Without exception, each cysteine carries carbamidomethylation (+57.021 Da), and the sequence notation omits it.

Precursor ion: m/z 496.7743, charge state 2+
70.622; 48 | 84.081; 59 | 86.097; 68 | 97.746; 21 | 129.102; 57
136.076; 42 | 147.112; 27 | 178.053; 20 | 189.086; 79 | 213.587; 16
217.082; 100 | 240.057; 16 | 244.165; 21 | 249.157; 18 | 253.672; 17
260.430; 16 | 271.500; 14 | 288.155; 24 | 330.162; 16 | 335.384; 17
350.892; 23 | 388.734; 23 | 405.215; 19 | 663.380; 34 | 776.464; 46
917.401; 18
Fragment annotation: y1 +K at 147.112 | y2 +P at 244.165 | y5 +YQK at 663.380 | y6 +I at 776.464 | y6++ at 388.734 | b2 +SE at 217.082 | b3 +I at 330.162 | y1-H2O at 129.102 | a2 at 189.086 | internal-IYQ at 405.215 | imm K-NH3 at 84.081 | imm L/I at 86.097 | imm Y at 136.076
Peptide: SEIYQKPK
Match confidence: 98%
Formula: C45H73N11O14
Share of listed intensity explained: 69%
Bond coverage: 4 of 7
Source protein: prolyl oligopeptidase (SAMN05444388_101632, A0A1M5GZK3)
Location: 416-423
Taxon: Flavobacterium johnsoniae
Precursor neutral mass: 991.534 Da
Order not fixed by the main ion series: S1-E2, Y4-K6

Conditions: Sample origin: Flavobacterium johnsoniae. Sample details: strain: CJ1827 (streptomycin-resistant derivative of ATCC 17061); material: cell lysate; medium: Casitone Yeast Extract (CYE); extract: anti-GFP co-immunoprecipitation after DSSO cross-linking. Proteolysis: trypsin. MS used: Q Exactive Plus. Charge deconvolution was applied to those fragments whose charge was readable.